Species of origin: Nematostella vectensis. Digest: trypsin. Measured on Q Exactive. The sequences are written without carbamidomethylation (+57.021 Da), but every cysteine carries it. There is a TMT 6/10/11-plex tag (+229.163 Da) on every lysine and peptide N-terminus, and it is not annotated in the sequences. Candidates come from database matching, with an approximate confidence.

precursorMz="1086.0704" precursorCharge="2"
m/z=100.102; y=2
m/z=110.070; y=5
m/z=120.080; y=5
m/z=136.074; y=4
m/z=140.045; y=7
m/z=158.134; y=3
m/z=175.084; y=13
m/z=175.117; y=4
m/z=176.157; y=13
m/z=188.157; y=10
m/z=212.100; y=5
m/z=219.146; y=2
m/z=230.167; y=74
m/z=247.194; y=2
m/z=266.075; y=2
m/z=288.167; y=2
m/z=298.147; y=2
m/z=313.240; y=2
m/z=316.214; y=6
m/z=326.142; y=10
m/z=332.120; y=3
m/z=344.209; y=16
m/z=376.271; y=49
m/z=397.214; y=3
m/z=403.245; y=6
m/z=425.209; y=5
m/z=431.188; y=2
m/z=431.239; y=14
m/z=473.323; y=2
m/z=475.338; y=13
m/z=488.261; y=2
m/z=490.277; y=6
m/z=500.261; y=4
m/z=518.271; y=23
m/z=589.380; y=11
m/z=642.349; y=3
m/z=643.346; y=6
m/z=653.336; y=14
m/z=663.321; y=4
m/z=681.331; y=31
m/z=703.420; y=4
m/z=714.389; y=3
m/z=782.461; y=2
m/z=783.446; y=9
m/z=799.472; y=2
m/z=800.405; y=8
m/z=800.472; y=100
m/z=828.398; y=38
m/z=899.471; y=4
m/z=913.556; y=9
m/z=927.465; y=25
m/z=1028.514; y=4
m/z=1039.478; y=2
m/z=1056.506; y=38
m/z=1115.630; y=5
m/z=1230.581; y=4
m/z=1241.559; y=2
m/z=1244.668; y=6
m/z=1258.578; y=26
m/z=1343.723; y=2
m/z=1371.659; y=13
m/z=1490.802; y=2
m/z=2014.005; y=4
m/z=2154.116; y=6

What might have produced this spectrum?
NSSYFVEW[Oxidation]IPNNVK
Estimated confidence: 90%
Lower-ranked matches: -

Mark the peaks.
| m/z | ion |
|---|---|
| 376.271 | y1 |
| 475.338 | y2 |
| 589.380 | y3 |
| 703.420 | y4 |
| 800.472 | y5 |
| 913.556 | y6 |
| 1115.630 | y7 |
| 1244.668 | y8 |
| 1343.723 | y9 |
| 1490.802 | y10 |
| 344.209 | b1 |
| 431.239 | b2 |
| 518.271 | b3 |
| 681.331 | b4 |
| 828.398 | b5 |
| 927.465 | b6 |
| 1056.506 | b7 |
| 1258.578 | b8 |
| 1371.659 | b9 |
| 783.446 | y5-NH3 |
| 500.261 | b3-H2O |
| 663.321 | b4-H2O |
| 1039.478 | b7-NH3 |
| 1241.559 | b8-NH3 |
| 316.214 | a1 |
| 403.245 | a2 |
| 490.277 | a3 |
| 653.336 | a4 |
| 800.405 | a5 |
| 899.471 | a6 |
| 1028.514 | a7 |
| 1230.581 | a8 |
| 212.100 | internal-PN |
| 326.142 | internal-PNN |
| 332.120 | internal-EW[Oxidation] |
| 425.209 | internal-PNNV |
| 431.188 | internal-VEW[Oxidation] |
| 120.080 | imm F |
| 136.074 | imm Y |
| 230.167 | intact tag |

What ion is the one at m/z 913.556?
The peak at m/z 913.556 is the ion y6, which here means the last 6 residues (IPNNVK), charge 1+.

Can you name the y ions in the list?
y1, y2, y3, y4, y5, y6, y7, y8, y9 and y10.

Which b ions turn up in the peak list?
b1, b2, b3, b4, b5, b6, b7, b8 and b9.